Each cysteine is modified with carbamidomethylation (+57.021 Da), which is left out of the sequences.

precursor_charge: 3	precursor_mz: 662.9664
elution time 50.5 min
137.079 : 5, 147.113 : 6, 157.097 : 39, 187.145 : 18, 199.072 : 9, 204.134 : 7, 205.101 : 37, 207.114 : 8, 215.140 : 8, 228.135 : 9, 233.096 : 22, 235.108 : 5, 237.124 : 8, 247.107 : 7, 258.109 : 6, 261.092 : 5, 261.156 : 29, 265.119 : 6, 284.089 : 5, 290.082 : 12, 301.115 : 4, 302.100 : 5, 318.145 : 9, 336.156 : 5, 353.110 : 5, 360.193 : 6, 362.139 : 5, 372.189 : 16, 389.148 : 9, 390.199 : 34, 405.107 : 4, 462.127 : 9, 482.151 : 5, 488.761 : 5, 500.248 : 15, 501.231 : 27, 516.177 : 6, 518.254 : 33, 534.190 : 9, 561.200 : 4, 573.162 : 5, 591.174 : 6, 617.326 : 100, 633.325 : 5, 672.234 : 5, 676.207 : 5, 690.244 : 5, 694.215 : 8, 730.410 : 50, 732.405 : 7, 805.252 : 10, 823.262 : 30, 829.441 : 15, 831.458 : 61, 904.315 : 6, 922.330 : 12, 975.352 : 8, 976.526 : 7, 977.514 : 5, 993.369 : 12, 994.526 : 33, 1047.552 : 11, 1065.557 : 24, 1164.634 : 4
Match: TMEGDCEVAYTIVQEGGK
ID confidence: 0.99
Modifications: only the fixed ones; Elemental formula: C82H131N21O32S2; Precursor error: +3.2 ppm; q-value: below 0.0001; Order not shown by the fragments: T1-M2, G4-D5
Annotated peaks: {"147.113": "y_1", "187.145": "internal-TI-28", "204.134": "y_2", "205.101": "a_2", "207.114": "internal-AY-28", "215.140": "internal-TI", "228.135": "internal-VQ", "233.096": "b_2", "235.108": "internal-AY", "237.124": "internal-YT-28", "247.107": "internal-YT-18", "258.109": "internal-QE", "261.092": "internal-ME", "261.156": "y_3", "265.119": "internal-YT", "284.089": "internal-EGD-18", "290.082": "internal-CE", "302.100": "internal-EGD", "318.145": "internal-AYT-18", "336.156": "internal-AYT", "362.139": "b_3", "372.189": "y_4-18", "389.148": "internal-CEV", "390.199": "y_4", "405.107": "internal-DCE", "462.127": "internal-EGDC", "488.761": "y_9-18(2+)", "500.248": "y_5-18", "501.231": "y_5-17", "516.177": "b_5-18", "518.254": "y_5", "534.190": "b_5", "617.326": "y_6", "676.207": "b_6-18", "694.215": "b_6", "730.410": "y_7", "805.252": "b_7-18", "823.262": "b_7", "831.458": "y_8", "904.315": "b_8-18", "922.330": "b_8", "975.352": "b_9-18", "993.369": "b_9", "994.526": "y_9", "1047.552": "y_10-18", "1065.557": "y_10", "1164.634": "y_11"}

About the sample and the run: The peptides come from proteins digested with trypsin. Fragmentation: HCD.